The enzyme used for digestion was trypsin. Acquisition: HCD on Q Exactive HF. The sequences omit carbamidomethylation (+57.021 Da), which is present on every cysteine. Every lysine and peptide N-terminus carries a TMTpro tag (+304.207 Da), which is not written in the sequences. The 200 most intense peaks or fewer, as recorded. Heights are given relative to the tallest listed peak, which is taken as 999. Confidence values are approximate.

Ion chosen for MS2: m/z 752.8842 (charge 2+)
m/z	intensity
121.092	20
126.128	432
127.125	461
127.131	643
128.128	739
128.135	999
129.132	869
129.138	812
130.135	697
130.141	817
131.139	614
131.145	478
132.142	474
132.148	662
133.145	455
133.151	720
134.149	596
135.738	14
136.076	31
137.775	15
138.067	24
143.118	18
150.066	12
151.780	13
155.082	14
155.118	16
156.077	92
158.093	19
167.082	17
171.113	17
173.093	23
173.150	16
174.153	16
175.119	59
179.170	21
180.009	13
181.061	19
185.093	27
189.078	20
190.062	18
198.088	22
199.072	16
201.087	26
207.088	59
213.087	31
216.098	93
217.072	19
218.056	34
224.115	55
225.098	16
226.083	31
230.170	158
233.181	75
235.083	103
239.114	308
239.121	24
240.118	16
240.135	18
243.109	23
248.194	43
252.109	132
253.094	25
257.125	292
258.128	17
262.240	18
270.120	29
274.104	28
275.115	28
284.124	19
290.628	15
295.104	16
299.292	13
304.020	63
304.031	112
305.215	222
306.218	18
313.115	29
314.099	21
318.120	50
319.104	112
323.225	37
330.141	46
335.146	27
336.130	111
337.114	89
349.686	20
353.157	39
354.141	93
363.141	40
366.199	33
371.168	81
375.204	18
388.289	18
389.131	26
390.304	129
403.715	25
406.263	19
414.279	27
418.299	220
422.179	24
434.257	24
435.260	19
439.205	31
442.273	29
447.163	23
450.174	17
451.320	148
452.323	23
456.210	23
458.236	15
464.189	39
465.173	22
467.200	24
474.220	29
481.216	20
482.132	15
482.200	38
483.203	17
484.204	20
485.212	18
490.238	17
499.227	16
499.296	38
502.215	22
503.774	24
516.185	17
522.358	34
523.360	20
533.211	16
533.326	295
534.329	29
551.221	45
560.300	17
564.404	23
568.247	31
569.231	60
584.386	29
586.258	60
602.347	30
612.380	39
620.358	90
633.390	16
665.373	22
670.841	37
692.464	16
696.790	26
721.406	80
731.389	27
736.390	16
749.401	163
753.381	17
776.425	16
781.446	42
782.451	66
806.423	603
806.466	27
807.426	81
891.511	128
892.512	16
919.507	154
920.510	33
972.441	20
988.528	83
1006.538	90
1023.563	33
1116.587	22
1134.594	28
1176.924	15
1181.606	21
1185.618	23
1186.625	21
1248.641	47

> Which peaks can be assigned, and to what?
257.125 = y2 +HT, 371.168 = y3 +N, 499.227 = y4 +Q, 586.258 = y5 +S, 972.441 = y9, 418.299 = b1 +I, 533.326 = b2 +D, 620.358 = b3 +S, 749.401 = b4 +E, 806.423 = b5 +G, 919.507 = b6 +I, 1006.538 = b7 +S, 1134.594 = b8 +Q, 1248.641 = b9 +N, 239.114 = y2-H2O, 353.157 = y3-H2O, 354.141 = y3-NH3, 481.216 = y4-H2O, 482.200 = y4-NH3, 568.247 = y5-H2O, 569.231 = y5-NH3, 602.347 = b3-H2O, 731.389 = b4-H2O, 988.528 = b7-H2O, 1116.587 = b8-H2O, 390.304 = a1, 721.406 = a4, 891.511 = a6, 143.118 = int(GI-CO), 171.113 = int(GI), 198.088 = int(SQ-H2O), 216.098 = int(SQ), 224.115 = int(NH-CO), 243.109 = int(QN), 252.109 = int(NH), 274.104 = int(SEG), 330.141 = int(SQN), 389.131 = int(DSEG), 467.200 = int(SQNH), 305.215 = cleaved tag, 126.128 = reporter ion, 127.125 = reporter ion, 127.131 = reporter ion, 128.128 = reporter ion, 128.135 = reporter ion, 129.132 = reporter ion, 129.138 = reporter ion, 130.135 = reporter ion, 130.141 = reporter ion, 131.139 = reporter ion, 131.145 = reporter ion, 132.142 = reporter ion, 132.148 = reporter ion, 133.145 = reporter ion, 133.151 = reporter ion, 134.149 = reporter ion, 240.118 = y2-H2O isotope, 258.128 = y2 isotope, 306.218 = cleaved tag isotope, 483.203 = y4-NH3 isotope, 534.329 = b2 isotope, 807.426 = b5 isotope, 892.512 = a6 isotope, 920.510 = b6 isotope

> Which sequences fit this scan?
IDSEGISQNHT
Match confidence: 99%
Could also be: none found